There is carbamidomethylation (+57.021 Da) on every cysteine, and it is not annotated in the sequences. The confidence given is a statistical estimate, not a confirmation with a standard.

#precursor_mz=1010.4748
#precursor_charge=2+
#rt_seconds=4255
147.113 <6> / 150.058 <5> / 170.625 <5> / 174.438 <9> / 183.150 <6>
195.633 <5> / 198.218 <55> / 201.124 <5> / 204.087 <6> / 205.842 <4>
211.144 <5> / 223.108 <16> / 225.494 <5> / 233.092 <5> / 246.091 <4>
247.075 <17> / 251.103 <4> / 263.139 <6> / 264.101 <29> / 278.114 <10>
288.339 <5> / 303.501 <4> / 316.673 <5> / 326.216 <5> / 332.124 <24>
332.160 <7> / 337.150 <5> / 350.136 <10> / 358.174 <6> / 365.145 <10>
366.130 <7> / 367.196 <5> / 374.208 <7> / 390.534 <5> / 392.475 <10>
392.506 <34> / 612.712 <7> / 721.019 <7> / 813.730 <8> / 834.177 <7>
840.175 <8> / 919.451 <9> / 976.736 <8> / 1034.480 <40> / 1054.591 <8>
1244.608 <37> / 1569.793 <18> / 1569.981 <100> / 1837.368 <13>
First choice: DSFVNDKLDPIYVSYNM - strong
Modified residues: none; Chemical formula: C91H134N20O30S; Theoretical neutral mass: 2018.9295 Da; Error: +2.7 ppm; Share of listed intensity explained: 32%; Bond coverage: 6 of 16
Fragment ions:
b9	1034.480
b11	1244.608
y2	264.101
b3-H2O	332.124
y2-NH3	247.075
internal-SYN	365.145
b3	350.136
b8	919.451
internal-PIY	374.208
internal-NDK	358.174
y1	150.058
y2-H2O	246.091

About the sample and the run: Sample organism: Schistosoma mansoni. Sample conditions: material: esophageal fragment; time: adult, 45 days after mouse infection. The digest was prepared with trypsin.